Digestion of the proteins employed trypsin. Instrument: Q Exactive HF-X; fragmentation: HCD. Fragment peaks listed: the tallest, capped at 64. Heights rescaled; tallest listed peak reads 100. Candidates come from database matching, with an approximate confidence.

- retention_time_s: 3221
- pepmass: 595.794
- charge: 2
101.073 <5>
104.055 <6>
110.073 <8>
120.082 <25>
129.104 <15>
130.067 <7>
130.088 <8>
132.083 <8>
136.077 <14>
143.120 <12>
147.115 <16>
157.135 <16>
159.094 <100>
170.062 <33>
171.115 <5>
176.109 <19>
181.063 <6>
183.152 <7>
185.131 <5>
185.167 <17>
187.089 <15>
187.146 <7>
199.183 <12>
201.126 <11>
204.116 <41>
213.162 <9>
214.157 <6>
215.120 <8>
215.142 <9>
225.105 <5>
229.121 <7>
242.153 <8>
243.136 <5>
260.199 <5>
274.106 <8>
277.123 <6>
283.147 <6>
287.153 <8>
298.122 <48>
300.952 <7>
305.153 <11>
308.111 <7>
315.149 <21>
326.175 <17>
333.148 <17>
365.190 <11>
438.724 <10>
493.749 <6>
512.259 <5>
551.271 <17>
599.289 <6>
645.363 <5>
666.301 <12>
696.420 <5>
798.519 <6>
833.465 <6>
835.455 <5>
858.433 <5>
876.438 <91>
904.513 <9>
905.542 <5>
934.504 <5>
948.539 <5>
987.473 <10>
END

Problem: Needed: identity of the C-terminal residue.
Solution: K (lysine).

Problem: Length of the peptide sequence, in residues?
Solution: Its length is 9 residues.

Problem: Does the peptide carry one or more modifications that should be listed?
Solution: No, none.

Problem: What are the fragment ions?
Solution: {"147.115": "y1 +K", "365.190": "y3 +SM", "551.271": "y4 +W", "666.301": "y5 +D", "876.438": "y7 +PI", "438.724": "y7++", "315.149": "b2 +WQ", "129.104": "y1-H2O", "130.088": "y1-NH3", "858.433": "y7-H2O", "987.473": "y8-NH3", "493.749": "y8-H2O++", "298.122": "b2-NH3", "287.153": "a2", "201.126": "internal ID-CO", "229.121": "internal ID", "326.175": "internal PID", "512.259": "internal PIDW", "599.289": "internal PIDWS", "101.073": "immonium Q", "104.055": "immonium M", "159.094": "immonium W"}

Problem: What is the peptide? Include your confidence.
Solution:
* WQPIDWSMK (prob. 0.99)

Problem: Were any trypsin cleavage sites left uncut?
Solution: None.

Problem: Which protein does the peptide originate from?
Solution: Amino acid ABC transporter substrate-binding protein (KII88_03195, A0AB35FXZ8, Leuconostoc gelidum), residues 99 to 107 (other genes whose proteins hold it: 2).

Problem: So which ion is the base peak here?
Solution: The peak at m/z 159.094 is immonium W: the immonium ion of tryptophan.